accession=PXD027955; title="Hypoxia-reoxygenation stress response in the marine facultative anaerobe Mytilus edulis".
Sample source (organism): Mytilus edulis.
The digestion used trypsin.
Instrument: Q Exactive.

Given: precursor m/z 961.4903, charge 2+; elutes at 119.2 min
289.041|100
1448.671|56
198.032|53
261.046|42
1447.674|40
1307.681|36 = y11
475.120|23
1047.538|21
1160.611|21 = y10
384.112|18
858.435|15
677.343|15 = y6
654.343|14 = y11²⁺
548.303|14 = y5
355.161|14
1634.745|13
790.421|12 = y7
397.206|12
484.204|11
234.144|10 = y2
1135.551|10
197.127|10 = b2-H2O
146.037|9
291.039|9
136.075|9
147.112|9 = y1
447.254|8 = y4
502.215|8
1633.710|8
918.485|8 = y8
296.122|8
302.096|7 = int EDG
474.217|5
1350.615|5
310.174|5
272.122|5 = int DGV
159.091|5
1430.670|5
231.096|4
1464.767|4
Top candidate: ITEDGVFLEQLETNVSK (0.99)
PTMs: none
Theoretical neutral mass: 1920.9680 Da
Precursor mass error: -1.0 ppm
Explained intensity: 25%
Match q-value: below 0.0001